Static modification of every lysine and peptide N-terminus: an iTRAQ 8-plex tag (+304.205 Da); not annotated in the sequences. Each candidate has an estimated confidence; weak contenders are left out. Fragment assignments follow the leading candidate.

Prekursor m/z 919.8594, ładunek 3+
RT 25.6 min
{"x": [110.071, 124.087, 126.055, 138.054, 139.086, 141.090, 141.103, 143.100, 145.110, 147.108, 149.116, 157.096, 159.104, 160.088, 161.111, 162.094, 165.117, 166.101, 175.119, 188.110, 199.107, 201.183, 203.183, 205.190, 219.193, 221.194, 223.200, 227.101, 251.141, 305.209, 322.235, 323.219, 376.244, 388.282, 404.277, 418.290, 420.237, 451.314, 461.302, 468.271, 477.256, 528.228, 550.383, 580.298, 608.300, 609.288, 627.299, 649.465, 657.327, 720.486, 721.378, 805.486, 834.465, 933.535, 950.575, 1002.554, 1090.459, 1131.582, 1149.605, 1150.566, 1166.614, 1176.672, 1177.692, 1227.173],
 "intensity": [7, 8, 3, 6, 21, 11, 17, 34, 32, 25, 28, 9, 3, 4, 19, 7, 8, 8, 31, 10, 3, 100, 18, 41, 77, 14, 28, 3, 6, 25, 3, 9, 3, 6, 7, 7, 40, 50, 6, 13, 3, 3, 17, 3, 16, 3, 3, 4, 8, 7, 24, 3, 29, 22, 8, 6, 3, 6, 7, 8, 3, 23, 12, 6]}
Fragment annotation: 451.314 (y1 +K), 550.383 (y2 +V), 720.486 (y4 +AV), 950.575 (y6 +TE), 1176.672 (y8 +PE), 420.237 (b1 +D), 477.256 (b2 +G), 608.300 (b3 +M), 721.378 (b4 +L), 834.465 (b5 +L), 933.535 (b6 +V), 1149.605 (b8 +SE), 1002.554 (b7-18), 1131.582 (b8-18), 580.298 (a3), 528.228 (internal PETEA), 305.209 (intact tag)
Peptide: DGMLLVSEKPETEAVVK
Confidence: 0.90
Bond coverage: 12 of 16 | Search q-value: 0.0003

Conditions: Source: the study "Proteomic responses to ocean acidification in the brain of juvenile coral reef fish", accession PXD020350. The specimen is from Acanthochromis polyacanthus. Proteolysis: trypsin. Spectrometer: Q Exactive HF.